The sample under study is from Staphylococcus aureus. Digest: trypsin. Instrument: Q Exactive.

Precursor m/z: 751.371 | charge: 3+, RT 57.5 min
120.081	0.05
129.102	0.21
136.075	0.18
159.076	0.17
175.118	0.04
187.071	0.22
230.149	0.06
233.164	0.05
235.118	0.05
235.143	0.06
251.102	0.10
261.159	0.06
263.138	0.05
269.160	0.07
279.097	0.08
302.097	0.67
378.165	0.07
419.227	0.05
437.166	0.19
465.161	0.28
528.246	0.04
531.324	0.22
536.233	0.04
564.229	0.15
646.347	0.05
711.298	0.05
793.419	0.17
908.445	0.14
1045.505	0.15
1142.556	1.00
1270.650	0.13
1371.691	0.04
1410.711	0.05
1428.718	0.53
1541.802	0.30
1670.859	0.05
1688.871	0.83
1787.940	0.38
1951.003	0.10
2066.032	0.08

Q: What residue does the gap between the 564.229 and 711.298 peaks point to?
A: The residue matching the gap of 147.069 is phenylalanine (F), residue mass 147.068.

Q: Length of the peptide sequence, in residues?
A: 20 residues.

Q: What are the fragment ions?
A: 175.118 (y1 +R) | 531.324 (y5) | 646.347 (y6 +D) | 793.419 (y7 +F) | 908.445 (y8 +D) | 1045.505 (y9 +H) | 1142.556 (y10 +P) | 1270.650 (y11 +K) | 1371.691 (y12 +T) | 1428.718 (y13 +G) | 1541.802 (y14 +L) | 1688.871 (y15 +F) | 1787.940 (y16 +V) | 1951.003 (y17 +Y) | 2066.032 (y18 +D) | 187.071 (b2 +DA) | 302.097 (b3 +D) | 465.161 (b4 +Y) | 564.229 (b5 +V) | 711.298 (b6 +F) | 1410.711 (y13-H2O) | 1670.859 (y15-H2O) | 159.076 (a2) | 437.166 (a4) | 536.233 (a5) | 230.149 (internal TK) | 233.164 (internal FL-CO) | 235.118 (internal PH) | 235.143 (internal YV-CO) | 251.102 (internal DY-CO) | 261.159 (internal FL) | 263.138 (internal YV) | 279.097 (internal DY) | 378.165 (internal DYV) | 419.227 (internal FLGT) | 120.081 (immonium F) | 136.075 (immonium Y)

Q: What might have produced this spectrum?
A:
#1 DADYVFLGTKPHDFDALATR - 99%